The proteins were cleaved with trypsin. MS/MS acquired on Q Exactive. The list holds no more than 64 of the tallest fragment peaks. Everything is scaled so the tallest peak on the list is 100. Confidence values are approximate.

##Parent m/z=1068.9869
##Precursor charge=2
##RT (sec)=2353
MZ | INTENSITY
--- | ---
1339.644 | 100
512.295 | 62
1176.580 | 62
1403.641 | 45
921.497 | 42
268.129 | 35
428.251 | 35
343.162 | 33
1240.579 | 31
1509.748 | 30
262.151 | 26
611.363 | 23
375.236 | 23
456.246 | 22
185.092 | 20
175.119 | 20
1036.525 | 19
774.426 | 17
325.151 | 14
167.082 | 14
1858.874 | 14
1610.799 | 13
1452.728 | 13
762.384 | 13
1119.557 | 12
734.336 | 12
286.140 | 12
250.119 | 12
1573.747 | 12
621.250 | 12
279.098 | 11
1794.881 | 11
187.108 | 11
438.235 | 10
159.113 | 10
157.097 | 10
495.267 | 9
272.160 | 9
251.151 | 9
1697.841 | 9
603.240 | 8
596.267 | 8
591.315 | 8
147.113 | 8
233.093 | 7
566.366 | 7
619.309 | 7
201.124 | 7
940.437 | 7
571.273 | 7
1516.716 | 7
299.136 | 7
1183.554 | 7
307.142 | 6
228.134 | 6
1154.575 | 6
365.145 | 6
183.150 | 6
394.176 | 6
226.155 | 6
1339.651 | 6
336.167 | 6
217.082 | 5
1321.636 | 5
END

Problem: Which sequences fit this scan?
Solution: YDPSTGIYGM[+15.9949]DFYVHLSR - 99%

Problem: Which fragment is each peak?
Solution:
y1 175.119
y2 262.151
y3 375.236
y4 512.295
y5 611.363
y6 774.426
y7 921.497
y8 1036.525
y9 1183.554
y10 1240.579
y11 1403.641
y12 1516.716
y13 1573.747
y16 1858.874
b2 279.098
b6 621.250
b7 734.336
y4-17 495.267
y9-64 1119.557
y10-64 1176.580
y11-64 1339.644
y12-64 1452.728
y13-64 1509.748
y14-64 1610.799
y16-64 1794.881
b6-18 603.240
int PST-18 268.129
int TGI 272.160
int PST 286.140
int PSTG 343.162
int PSTGI 456.246
int PSTGIY 619.309

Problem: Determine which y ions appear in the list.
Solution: y1, y2, y3, y4, y5, y6, y7, y8, y9, y10, y11, y12, y13 and y16.

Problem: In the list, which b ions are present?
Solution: b2, b6 and b7.